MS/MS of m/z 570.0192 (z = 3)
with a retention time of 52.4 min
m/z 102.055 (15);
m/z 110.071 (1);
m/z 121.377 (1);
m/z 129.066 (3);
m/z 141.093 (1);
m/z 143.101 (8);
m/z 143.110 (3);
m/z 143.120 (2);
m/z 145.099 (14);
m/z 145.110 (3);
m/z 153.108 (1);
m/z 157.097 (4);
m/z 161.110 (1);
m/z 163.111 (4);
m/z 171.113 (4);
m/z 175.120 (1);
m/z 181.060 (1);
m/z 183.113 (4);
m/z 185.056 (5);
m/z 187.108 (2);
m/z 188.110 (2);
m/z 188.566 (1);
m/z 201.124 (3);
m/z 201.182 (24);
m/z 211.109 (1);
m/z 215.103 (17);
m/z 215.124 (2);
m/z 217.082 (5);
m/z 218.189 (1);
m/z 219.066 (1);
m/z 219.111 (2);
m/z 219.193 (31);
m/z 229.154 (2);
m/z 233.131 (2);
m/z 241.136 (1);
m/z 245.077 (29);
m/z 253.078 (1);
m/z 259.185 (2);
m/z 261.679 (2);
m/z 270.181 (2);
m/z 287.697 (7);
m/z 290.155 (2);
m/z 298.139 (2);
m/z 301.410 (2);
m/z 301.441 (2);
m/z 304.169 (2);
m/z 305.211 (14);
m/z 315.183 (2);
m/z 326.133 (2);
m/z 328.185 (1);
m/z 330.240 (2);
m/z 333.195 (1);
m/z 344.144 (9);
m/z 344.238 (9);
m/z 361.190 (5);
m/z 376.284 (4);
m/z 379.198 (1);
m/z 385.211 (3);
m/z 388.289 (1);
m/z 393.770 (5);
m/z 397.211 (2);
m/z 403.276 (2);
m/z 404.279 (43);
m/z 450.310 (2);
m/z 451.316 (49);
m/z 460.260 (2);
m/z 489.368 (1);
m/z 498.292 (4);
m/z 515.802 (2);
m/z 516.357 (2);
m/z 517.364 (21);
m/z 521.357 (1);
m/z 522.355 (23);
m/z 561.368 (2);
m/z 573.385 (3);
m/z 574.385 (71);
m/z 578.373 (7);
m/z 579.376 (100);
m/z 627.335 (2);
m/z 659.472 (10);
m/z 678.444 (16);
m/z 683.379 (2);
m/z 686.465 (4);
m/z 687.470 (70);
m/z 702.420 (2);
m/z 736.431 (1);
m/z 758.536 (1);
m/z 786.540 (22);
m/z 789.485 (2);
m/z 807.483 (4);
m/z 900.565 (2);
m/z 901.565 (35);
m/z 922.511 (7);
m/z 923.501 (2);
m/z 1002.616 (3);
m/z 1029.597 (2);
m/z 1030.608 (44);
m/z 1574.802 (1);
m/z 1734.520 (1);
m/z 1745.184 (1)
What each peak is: imm. E at 102.055, internal GA at 129.066, internal VG at 157.097, internal LG at 171.113, internal VD-CO at 187.108, internal VD at 215.103, internal DE-CO at 217.082, internal DE at 245.077, y_2++ at 261.679, internal GIV at 270.181, tag ion at 305.211, internal VDE-H2O at 326.133, internal IVD at 328.185, internal VDE at 344.144, a_1 at 376.284, internal GIVD at 385.211, b_1 at 404.279, y_1 at 451.316, a_2 at 489.368, b_2 at 517.364, y_2 at 522.355, y_3-H2O at 561.368, b_3 at 574.385, y_3 at 579.376, a_4 at 659.472, y_4 at 678.444, b_4 at 687.470, b_5 at 786.540, y_5 at 807.483, b_6 at 901.565, y_6 at 922.511, a_7 at 1002.616, b_7 at 1030.608
Assignment: (itraq8)-VLGIVDEVGAK(itraq8)
ID confidence: 0.99
PTMs: an iTRAQ 8-plex tag on the N-terminus and an iTRAQ 8-plex tag on K11 | Calculated mass: 1707.0392 Da | Precursor error: -2.0 ppm | Intensity explained: 74% | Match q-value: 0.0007 | Observed mass: 1707.036 Da | Order not shown by the fragments: none

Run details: The biological material was derived from Penaeus vannamei. Sample details: material: hepatopancreas; treatment: white spot syndrome virus infection; time: 12 h post infection. Digestion of the proteins employed trypsin. The spectra were recorded on Q Exactive HF.